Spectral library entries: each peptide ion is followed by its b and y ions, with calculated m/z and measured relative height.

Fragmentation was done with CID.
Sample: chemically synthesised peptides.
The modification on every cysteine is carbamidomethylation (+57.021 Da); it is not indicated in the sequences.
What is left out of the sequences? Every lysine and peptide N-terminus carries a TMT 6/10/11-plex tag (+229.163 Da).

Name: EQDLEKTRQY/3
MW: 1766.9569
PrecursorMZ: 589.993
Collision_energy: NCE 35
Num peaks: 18
182.0812 1 y_1
310.1397 2 y_2
359.2128 7 b_1
462.7769 28 y_5++
466.2408 2 y_3
487.2714 39 b_2
527.2982 3 y_6++
567.2885 3 y_4
583.8402 48 y_7++
601.3451 14 b_6++
602.2983 100 b_3
641.3536 2 y_8++
651.8689 7 b_7++
705.3829 12 y_9++
715.3824 5 b_4
729.9195 4 b_8++
844.4250 8 b_5
924.5464 1 y_5

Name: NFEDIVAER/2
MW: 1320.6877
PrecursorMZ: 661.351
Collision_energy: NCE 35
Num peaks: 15
304.1616 1 y_2
344.2131 9 b_1
375.1987 2 y_3
474.2671 6 y_4
491.2816 5 b_2
587.3511 94 y_5
620.3242 13 b_3
702.3781 12 y_6
735.3511 100 b_4
831.4207 7 y_7
848.4351 26 b_5
947.5035 25 b_6
978.4891 12 y_8
1018.5406 14 b_7
1147.5833 24 b_8

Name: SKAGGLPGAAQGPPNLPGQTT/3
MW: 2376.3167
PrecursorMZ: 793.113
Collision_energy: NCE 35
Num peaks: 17
430.2737 1 b_5++
486.8158 11 b_6++
503.2460 21 y_5
599.3714 4 b_9++
616.3301 4 y_6
634.8900 7 b_10++
698.9193 11 b_11++
727.4300 11 b_12++
730.3730 1 y_7
775.9564 6 b_13++
881.5042 10 b_15++
924.4785 5 y_9
938.0463 100 b_16++
981.5000 4 y_10
1079.1127 9 b_19++
1109.5586 2 y_11
1405.7070 2 y_15

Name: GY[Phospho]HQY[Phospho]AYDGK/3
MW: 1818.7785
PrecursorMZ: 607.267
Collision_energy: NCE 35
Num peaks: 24
287.1917 1 b_1
334.1438 5 b_3++
356.1974 1 y_4++
376.2757 9 y_1
398.1730 46 b_4++
433.2972 65 y_2
513.2308 6 y_6++
519.6879 100 b_5++
530.2213 8 b_2
548.3242 60 y_3
555.2064 75 b_6++
577.2601 22 y_7++
636.7381 24 b_7++
645.7895 5 y_8++
667.2803 39 b_3
694.2516 68 b_8++
711.3875 53 y_4
722.7623 5 b_9++
767.3043 2 y_9++
782.4246 37 y_5
795.3388 6 b_4
1025.4542 9 y_6
1038.3685 2 b_5
1109.4056 1 b_6

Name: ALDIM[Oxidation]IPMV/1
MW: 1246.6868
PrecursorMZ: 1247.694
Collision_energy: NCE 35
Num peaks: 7
414.2914 3 b_2
529.3184 23 b_3
642.4024 15 b_4
789.4378 47 b_5
902.5219 100 b_6
999.5746 2 b_7
1130.6151 15 b_8